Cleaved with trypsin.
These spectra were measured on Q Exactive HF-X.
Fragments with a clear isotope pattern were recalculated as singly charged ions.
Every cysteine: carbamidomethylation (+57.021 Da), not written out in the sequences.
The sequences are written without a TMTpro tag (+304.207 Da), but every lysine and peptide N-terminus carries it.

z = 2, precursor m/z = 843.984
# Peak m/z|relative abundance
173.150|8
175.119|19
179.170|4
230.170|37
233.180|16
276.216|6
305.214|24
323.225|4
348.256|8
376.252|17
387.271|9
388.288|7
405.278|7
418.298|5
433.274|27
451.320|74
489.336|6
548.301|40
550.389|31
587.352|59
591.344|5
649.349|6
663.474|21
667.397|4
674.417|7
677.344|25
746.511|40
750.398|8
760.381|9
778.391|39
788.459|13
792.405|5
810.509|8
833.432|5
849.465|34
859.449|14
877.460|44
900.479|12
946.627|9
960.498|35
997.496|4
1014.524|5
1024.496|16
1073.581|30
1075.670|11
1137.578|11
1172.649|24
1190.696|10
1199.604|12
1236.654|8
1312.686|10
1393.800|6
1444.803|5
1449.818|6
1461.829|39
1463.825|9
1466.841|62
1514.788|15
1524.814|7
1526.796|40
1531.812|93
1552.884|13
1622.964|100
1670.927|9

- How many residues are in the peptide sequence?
  The peptide is 9 residues long.

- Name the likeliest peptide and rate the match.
  QDETVM(+15.99)LVK, 99%

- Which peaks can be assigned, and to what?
  305.214  tag ion
405.278  a1
433.274  b1
451.320  y1
548.301  b2
550.389  y2
649.349  a3
663.474  y3
677.344  b3
746.511  y4-64
750.398  a4
760.381  b4-18
778.391  b4
810.509  y4
849.465  a5
859.449  b5-18
877.460  b5
946.627  y6-64
960.498  b6-64
1024.496  b6
1073.581  b7-64
1075.670  y7-64
1137.578  b7
1172.649  b8-64
1190.696  y8-64
1236.654  b8

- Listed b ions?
  b1, b2, b3, b4, b5, b6, b7 and b8.

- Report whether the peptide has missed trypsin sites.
  Zero missed sites.

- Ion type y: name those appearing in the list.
  y1, y2, y3 and y4.

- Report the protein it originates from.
  Reticulon-4 (RTN4, Q9NQC3), residues 760 to 768.